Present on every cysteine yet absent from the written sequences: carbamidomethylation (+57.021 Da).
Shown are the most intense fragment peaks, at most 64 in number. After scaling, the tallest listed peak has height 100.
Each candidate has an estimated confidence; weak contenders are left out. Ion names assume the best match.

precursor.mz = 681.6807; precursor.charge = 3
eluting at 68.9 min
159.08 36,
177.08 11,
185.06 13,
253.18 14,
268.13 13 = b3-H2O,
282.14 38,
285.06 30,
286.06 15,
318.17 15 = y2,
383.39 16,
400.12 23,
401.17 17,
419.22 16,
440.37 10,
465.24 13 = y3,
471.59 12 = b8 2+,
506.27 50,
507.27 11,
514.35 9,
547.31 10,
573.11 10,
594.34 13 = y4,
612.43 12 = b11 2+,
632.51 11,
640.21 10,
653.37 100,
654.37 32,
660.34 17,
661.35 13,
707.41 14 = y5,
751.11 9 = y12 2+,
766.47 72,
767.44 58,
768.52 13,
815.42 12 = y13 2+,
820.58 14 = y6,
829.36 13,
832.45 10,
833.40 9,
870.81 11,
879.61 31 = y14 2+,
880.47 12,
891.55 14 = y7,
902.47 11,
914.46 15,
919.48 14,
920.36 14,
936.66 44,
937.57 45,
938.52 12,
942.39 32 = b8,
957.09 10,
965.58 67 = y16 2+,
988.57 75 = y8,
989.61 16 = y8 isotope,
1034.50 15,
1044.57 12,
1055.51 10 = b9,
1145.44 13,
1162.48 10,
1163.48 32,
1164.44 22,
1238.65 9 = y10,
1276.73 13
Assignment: IGDQEFDHLPALLEFYK(+8.01)
Probability correct: 99%
Mods: a heavy SILAC label on K17 | Molecular formula: C90[13C]6H139N19[15N]2O28 | Calculated mass: 2042.0240 Da | Matched intensity: 28% | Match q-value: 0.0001 | From protein: Crk-like protein (CRKL, P46109) | Residues: 73-89 | Measured neutral mass: 2042.020 Da

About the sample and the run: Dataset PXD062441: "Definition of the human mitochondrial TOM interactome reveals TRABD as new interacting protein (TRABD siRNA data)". Source species: Homo sapiens. Recorded for this sample: strain: HEK293 Flp-In T-REx; material: whole cell lysate; medium: SILAC DMEM high glucose with 10% dialyzed FBS; time: 72 h after siRNA transfection; silac mix: TRABD siRNA versus non-targeting siRNA. Digested with trypsin. Instrument: Orbitrap Ascend (fragmentation by HCD). MS2 resolution: low (0.5 m/z tolerance).